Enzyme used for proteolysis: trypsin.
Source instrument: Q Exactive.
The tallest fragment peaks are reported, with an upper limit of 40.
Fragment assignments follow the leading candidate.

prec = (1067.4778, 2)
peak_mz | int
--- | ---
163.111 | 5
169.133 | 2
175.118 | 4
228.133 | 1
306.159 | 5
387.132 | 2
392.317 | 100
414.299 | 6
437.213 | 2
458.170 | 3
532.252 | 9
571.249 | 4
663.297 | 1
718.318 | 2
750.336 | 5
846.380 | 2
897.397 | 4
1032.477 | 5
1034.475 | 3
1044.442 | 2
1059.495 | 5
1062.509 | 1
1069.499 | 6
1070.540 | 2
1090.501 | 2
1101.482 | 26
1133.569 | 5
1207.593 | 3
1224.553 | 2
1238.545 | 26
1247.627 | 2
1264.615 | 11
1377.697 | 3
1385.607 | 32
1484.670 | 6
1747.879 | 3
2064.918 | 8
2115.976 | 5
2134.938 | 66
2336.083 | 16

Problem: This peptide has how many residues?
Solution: Length: 19 residues.

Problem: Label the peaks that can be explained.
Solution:
mz,ion
175.118,y1
306.159,y2
532.252,y4
663.297,y5
750.336,y6
897.397,y7
1090.501,b11
1101.482,y9
1238.545,y10
1385.607,y11
1484.670,y12

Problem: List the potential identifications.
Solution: FAGSESAVFHGFFSMPEMR
Estimated confidence: 99%